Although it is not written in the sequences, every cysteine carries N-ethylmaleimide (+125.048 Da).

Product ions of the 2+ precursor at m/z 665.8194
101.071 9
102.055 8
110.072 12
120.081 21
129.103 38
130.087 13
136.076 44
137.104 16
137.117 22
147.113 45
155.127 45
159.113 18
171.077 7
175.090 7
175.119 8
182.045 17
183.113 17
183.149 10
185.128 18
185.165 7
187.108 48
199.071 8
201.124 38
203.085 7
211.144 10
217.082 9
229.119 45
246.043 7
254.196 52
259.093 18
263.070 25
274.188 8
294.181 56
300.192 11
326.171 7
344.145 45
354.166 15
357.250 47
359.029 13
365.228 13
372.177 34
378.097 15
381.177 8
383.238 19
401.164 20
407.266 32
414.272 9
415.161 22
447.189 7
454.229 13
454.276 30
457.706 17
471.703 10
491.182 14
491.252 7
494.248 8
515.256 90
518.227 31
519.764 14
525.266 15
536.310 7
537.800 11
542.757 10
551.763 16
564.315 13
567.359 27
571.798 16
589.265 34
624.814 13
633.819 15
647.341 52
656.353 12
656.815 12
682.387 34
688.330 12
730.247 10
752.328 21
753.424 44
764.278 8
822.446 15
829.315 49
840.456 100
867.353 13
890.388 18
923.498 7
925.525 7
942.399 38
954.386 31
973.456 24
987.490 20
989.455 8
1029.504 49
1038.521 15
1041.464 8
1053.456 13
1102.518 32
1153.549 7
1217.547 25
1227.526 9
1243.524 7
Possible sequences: {"LDDM[+15.9949]SADLAEVK[+8.0142]": 0.99}
Modifications: oxidation on M4 and a heavy SILAC label on K12; Elemental formula: C48[13C]6H91N11[15N]2O23S; Mass error: +2.2 ppm; Explained intensity: 35%; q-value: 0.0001; Source protein: ATP-binding cassette sub-family F member 2 (Dmel\CG9281, Q9VXR5); Precursor neutral mass: 1329.624 Da
Peak identities: 102.055 -> immonium E | 137.117 -> y1-H2O | 155.127 -> y1 | 201.124 -> a2 | 229.119 -> b2 | 254.196 -> y2 | 344.145 -> b3 | 365.228 -> y3-H2O | 378.097 -> DDM[+15.9949] internal | 383.238 -> y3 | 454.276 -> y4 | 491.182 -> b4 | 494.248 -> y9²⁺ | 519.764 -> y10-CH4SO²⁺ | 542.757 -> y10-H2O²⁺ | 551.763 -> y10²⁺ | 567.359 -> y5 | 633.819 -> precursor-CH4SO²⁺ | 656.815 -> precursor-H2O²⁺ | 682.387 -> y6 | 753.424 -> y7 | 764.278 -> b7 | 822.446 -> y8-H2O | 840.456 -> y8 | 923.498 -> y9-CH4SO | 987.490 -> y9 | 1038.521 -> y10-CH4SO | 1102.518 -> y10 | 1153.549 -> y11-CH4SO | 1217.547 -> y11

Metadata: Taxonomy: Drosophila melanogaster. Sample details: strain: S2R+; material: cells; silac mix: Hakai knockdown (heavy) vs lacZ control knockdown (light), forward. For digestion, trypsin was used. MS/MS on Q Exactive Plus, fragmentation by HCD.